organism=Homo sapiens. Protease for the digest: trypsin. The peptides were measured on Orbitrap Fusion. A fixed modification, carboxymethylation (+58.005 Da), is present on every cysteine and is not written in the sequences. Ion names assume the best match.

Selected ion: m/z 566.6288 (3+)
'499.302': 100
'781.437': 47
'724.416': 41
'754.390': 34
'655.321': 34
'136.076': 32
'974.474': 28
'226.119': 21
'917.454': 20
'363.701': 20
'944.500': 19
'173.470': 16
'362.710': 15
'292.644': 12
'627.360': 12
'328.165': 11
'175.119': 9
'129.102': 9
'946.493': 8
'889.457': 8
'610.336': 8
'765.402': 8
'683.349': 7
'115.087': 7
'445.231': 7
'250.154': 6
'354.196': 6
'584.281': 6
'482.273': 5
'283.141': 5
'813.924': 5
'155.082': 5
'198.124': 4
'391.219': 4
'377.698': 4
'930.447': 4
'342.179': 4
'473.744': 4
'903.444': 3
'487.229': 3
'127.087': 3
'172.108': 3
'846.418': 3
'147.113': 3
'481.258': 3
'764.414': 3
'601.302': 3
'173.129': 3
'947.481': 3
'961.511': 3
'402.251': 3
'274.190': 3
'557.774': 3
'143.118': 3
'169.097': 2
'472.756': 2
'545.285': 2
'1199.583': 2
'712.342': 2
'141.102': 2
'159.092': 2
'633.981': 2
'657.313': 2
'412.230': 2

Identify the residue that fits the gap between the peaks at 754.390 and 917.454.
Taking the difference yields 163.064, in agreement with tyrosine (Y), residue mass 163.063.

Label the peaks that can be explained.
y1 = 175.119 | y2 = 274.190 | y3 = 402.251 | y4 = 499.302 | y4++ = 250.154 | y5 = 627.360 | y6 = 724.416 | y6++ = 362.710 | y7 = 781.437 | y7++ = 391.219 | y8 = 944.500 | y8++ = 472.756 | y13++ = 765.402 | y14++ = 813.924 | b2 = 169.097 | b4 = 412.230 | b6 = 655.321 | b6++ = 328.165 | b7 = 754.390 | b7++ = 377.698 | b8 = 917.454 | b9 = 974.474 | b11 = 1199.583 | y4-NH3 = 482.273 | y5-NH3 = 610.336 | y6-NH3++ = 354.196 | y7-NH3 = 764.414 | a2 = 141.102 | a8 = 889.457 | internal GP-CO = 127.087 | internal GP = 155.082 | internal PQ-CO = 198.124 | internal PQ = 226.119 | internal GPQ = 283.141 | internal SRQD = 487.229 | internal PSRQD = 584.281 | internal PSRQDV = 683.349 | Y immonium = 136.076

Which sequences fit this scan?
APSRQDVYGPQPQVR (0.99)

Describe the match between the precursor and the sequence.
Compared with the calculated m/z (566.6288), the error amounts to 0.0 ppm.